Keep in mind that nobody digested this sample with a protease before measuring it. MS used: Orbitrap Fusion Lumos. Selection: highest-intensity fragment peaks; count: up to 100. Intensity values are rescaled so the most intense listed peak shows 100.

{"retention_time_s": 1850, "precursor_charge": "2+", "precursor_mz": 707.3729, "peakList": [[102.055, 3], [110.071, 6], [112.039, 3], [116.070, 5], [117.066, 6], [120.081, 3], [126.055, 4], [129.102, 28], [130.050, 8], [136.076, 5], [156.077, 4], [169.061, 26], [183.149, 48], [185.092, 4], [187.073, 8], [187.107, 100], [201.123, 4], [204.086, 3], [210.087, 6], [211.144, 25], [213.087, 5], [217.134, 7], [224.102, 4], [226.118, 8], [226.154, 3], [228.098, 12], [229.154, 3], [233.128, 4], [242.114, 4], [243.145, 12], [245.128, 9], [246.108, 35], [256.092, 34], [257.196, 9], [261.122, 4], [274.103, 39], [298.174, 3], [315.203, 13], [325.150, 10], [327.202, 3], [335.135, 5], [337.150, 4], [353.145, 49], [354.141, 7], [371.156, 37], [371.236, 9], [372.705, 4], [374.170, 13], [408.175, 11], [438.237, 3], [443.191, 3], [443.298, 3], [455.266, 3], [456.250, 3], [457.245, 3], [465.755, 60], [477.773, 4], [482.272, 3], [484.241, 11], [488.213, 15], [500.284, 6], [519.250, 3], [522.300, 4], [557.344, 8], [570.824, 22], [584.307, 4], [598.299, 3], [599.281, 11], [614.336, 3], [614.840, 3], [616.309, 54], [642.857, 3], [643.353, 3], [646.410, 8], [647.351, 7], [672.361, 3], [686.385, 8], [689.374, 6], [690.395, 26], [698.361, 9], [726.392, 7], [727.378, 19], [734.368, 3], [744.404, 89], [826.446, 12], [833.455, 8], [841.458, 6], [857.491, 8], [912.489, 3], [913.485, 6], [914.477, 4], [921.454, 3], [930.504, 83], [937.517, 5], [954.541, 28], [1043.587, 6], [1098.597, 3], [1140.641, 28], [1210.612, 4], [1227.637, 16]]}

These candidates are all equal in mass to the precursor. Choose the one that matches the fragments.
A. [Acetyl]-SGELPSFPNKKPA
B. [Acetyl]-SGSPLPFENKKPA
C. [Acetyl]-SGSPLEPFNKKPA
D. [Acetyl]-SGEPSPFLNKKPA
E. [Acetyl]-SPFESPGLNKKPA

Best fit: B
Matched b and y ion counts: 9 for A, 20 for B, 18 for C, 9 for D and 8 for E.

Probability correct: 99%
Peak labels:
* 187.107 = y2
* 744.404 = int(PFENKK)
* 930.504 = y8
* 465.755 = y8 2+
* 616.309 = int(PFENK)
* 353.145 = b4-H2O
* 183.149 = int(PL-CO)
* 274.103 = b3
* 371.156 = b4
* 246.108 = a3
* 256.092 = b3-H2O
* 1140.641 = y10
* 169.061 = b2-H2O
* 211.144 = int(PL)
* 570.824 = y10 2+
* 1227.637 = b11
* 488.213 = int(PFEN)
* 374.170 = int(PFE)
* 315.203 = y3
* 243.145 = int(NK)
* 484.241 = b5
* 257.196 = int(KK)
* 698.361 = precursor-H2O 2+
* 245.128 = int(PF)
* 130.050 = b1
* 187.073 = b2
* 686.385 = y6
* 557.344 = y5
* 833.455 = y7
* 217.134 = int(PF-CO)
* 913.485 = y8-NH3
* 1043.587 = y9
* 500.284 = int(ENKK)
* 584.307 = int(PLPFE)
* 185.092 = int(SP)
* 522.300 = y9 2+
* 224.102 = int(GSP-H2O)
* 1210.612 = b11-NH3
* 242.114 = int(GSP)
* 120.081 = Imm-F
* 443.298 = y4
* 298.174 = y3-NH3
* 457.245 = y8-NH3 2+
* 912.489 = y8-H2O
* 226.154 = int(KP)
* 614.840 = y11 2+ isotope
* 642.857 = y12 2+
* 614.336 = y11 2+
* 102.055 = a1
* 455.266 = int(PLPF)